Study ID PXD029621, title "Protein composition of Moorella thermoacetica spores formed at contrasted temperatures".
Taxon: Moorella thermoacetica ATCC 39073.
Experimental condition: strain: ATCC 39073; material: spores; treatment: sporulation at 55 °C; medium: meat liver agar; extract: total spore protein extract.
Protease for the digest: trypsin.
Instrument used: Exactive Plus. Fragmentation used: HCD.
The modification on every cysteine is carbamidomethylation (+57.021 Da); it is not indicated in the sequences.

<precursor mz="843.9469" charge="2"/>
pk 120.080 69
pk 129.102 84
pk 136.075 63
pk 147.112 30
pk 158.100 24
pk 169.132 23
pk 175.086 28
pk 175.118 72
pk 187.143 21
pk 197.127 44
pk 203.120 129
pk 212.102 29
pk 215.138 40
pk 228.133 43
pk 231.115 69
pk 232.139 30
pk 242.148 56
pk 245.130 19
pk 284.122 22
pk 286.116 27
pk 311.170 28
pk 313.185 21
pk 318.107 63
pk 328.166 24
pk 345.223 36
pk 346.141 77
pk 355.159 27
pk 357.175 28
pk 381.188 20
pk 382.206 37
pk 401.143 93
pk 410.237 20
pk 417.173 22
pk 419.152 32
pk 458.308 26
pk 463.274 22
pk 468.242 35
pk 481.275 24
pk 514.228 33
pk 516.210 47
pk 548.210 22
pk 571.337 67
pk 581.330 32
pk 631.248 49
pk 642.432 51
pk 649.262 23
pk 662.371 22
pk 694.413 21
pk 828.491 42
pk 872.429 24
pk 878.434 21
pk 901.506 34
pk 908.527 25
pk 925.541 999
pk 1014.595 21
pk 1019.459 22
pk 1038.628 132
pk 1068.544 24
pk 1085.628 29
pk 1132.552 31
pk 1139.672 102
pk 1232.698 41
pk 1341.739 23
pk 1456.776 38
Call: MVDW[Oxidation]TIPGEAIILGR
ID confidence: 99%
Not ruled out: none
Modified residues: oxidation on W4
Elemental formula: C76H123N19O22S
Precursor mass error: -1.1 ppm
Explained intensity: 68%
Cleavages seen: 11 of 14
Measured neutral mass: 1685.879 Da
Order not fixed by the main ion series: M1-V2, G8-E9, A10-I11
Fragment ions:
- y9, 925.541
- y10, 1038.628
- a2, 203.120
- y11, 1139.672
- DW[Oxidation]T-H2O internal, 401.143
- b3, 346.141
- y1, 175.118
- b2, 231.115
- DW[Oxidation] internal, 318.107
- y6, 642.432
- b5-H2O, 631.248
- TI-H2O internal, 197.127
- y8, 828.491
- TI internal, 215.138
- y13, 1456.776
- y3, 345.223
- PGEAI internal, 468.242
- PGEAII internal, 581.330
- DW[Oxidation]T internal, 419.152
- y2, 232.139
- PGEA internal, 355.159
- y4, 458.308
- y9-NH3, 908.527
- y12, 1341.739
- b5, 649.262
- VDW[Oxidation] internal, 417.173
- b4, 548.210
- y9 2+, 463.274
- PGE internal, 284.122
- y12-H2O 2+, 662.371
- TI-CO internal, 187.143